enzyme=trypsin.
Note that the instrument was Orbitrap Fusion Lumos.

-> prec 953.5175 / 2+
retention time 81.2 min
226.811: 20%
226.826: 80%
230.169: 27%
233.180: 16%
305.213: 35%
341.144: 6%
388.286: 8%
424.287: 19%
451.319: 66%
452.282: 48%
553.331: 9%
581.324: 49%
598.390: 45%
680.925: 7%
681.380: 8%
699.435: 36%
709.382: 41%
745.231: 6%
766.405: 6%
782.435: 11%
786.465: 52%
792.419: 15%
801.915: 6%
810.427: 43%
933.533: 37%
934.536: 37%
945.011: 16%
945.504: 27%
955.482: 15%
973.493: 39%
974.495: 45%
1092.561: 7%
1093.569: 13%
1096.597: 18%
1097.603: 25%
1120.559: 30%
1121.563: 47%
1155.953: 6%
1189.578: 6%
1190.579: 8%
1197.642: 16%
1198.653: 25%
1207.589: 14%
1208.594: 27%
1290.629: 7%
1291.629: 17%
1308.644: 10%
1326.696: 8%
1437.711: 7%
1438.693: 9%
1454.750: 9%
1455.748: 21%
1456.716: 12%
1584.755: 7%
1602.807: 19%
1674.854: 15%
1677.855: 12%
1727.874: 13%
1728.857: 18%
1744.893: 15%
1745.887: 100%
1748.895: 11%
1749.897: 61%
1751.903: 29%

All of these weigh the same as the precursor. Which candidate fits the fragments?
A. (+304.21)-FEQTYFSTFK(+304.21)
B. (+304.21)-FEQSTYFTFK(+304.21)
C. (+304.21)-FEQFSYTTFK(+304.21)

A. b and y ions with a match: 16 for A, 10 for B and 10 for C.

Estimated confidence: firm
What each peak is:
305.213: tag ion
424.287: a1
451.319: y1
452.282: b1
553.331: a2
581.324: b2
598.390: y2
699.435: y3
709.382: b3
782.435: a4
786.465: y4
792.419: b4-H2O
810.427: b4
933.533: y5
934.536: y5 M+1
945.504: a5
955.482: b5-H2O
973.493: b5
974.495: b5 M+1
1092.561: a6
1096.597: y6
1120.559: b6
1189.578: b7-H2O
1190.579: b7-H2O M+1
1197.642: y7
1207.589: b7
1290.629: b8-H2O
1308.644: b8
1438.693: b9-NH3
1454.750: y9